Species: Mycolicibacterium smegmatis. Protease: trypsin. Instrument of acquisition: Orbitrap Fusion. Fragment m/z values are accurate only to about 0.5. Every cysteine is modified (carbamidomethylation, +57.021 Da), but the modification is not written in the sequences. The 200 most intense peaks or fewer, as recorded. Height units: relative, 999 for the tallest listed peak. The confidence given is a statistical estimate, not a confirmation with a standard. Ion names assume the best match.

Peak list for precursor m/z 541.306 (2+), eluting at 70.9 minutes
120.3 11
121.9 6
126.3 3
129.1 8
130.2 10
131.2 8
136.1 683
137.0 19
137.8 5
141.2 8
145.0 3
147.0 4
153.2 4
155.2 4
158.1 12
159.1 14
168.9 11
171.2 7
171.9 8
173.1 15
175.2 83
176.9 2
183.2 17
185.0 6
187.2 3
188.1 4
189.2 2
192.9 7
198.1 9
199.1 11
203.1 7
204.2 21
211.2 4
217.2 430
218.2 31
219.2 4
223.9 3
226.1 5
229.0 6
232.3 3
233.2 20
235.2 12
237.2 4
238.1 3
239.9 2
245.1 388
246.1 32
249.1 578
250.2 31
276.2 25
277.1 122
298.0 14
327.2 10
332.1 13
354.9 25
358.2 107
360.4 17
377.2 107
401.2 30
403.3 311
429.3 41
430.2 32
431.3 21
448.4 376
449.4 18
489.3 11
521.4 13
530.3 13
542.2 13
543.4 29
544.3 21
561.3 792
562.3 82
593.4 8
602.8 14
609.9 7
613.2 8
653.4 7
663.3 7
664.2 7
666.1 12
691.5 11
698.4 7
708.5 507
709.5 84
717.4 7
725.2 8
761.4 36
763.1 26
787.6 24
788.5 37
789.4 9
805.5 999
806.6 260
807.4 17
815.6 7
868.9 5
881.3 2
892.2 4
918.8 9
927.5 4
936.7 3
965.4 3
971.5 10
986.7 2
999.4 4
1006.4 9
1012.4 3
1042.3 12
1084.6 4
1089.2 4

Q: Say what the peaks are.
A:
175.2 → y1 +R
276.2 → y2 +T
377.2 → y3 +T
448.4 → y4 +A
561.3 → y5 +L
708.5 → y6 +F
354.9 → y6++
805.5 → y7 +P
403.3 → y7++
277.1 → b2 +YL
543.4 → y5-H2O
787.6 → y7-H2O
249.1 → a2
449.4 → y4 M+1
562.3 → y5 M+1
709.5 → y6 M+1

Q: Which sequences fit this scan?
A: YLPFLATTR
Conf.: firm, 99%
Could also be: -